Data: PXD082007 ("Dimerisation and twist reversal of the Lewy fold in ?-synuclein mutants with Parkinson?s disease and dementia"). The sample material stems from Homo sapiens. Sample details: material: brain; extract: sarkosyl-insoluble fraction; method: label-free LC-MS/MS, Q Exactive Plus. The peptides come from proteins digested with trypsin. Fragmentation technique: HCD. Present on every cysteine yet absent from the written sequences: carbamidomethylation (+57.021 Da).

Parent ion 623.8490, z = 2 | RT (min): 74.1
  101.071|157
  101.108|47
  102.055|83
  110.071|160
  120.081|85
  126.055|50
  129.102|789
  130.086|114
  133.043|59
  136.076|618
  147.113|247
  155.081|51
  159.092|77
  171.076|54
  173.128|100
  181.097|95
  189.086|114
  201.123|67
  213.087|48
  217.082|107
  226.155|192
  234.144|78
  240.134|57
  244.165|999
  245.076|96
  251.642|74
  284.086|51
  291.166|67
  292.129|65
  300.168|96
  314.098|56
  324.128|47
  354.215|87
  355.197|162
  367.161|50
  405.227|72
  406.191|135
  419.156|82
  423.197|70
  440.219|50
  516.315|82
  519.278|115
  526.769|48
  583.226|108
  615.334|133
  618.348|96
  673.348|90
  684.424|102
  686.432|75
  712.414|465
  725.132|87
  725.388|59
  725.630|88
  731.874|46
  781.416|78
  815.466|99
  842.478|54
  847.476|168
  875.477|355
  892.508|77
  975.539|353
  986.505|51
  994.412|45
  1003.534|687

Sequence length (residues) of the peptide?
Number of residues: 10.

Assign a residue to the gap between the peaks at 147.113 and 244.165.
Difference 97.052, in line with proline (P) (residue mass 97.053).

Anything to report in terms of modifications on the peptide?
No, none.

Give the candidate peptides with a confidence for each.
* RFTPPIYQPK 0.99

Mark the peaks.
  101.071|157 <imm. Q>
  101.108|47 <imm. K>
  102.055|83 <?>
  110.071|160 <?>
  120.081|85 <imm. F>
  126.055|50 <?>
  129.102|789 <y1-H2O>
  130.086|114 <y1-NH3>
  133.043|59 <?>
  136.076|618 <imm. Y>
  147.113|247 <y1>
  155.081|51 <?>
  159.092|77 <?>
  171.076|54 <?>
  173.128|100 <?>
  181.097|95 <?>
  189.086|114 <?>
  201.123|67 <?>
  213.087|48 <?>
  217.082|107 <?>
  226.155|192 <y2-H2O>
  234.144|78 <?>
  240.134|57 <?>
  244.165|999 <y2>
  245.076|96 <?>
  251.642|74 <?>
  284.086|51 <?>
  291.166|67 <b5-H2O^2>
  292.129|65 <YQ internal>
  300.168|96 <b5^2>
  314.098|56 <?>
  324.128|47 <?>
  354.215|87 <y3-H2O>
  355.197|162 <y3-NH3>
  367.161|50 <?>
  405.227|72 <b3>
  406.191|135 <?>
  419.156|82 <?>
  423.197|70 <?>
  440.219|50 <?>
  516.315|82 <?>
  519.278|115 <?>
  526.769|48 <?>
  583.226|108 <?>
  615.334|133 <p-NH3^2>
  618.348|96 <?>
  673.348|90 <?>
  684.424|102 <a6>
  686.432|75 <?>
  712.414|465 <b6>
  725.132|87 <?>
  725.388|59 <?>
  725.630|88 <?>
  731.874|46 <?>
  781.416|78 <?>
  815.466|99 <?>
  842.478|54 <y7>
  847.476|168 <?>
  875.477|355 <b7>
  892.508|77 <?>
  975.539|353 <a8>
  986.505|51 <b8-NH3>
  994.412|45 <?>
  1003.534|687 <b8>

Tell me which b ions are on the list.
b3, b5, b6, b7 and b8.

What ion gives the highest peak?
The ion observed at m/z 244.165 is y2. It represents the last 2 residues (PK), charge 1+.

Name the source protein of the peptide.
Large ribosomal subunit protein mL45 (MRPL45, Q9BRJ2), residues 40 to 49.

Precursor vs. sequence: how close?
Since the calculated m/z is 623.8508, the error works out to -2.8 ppm.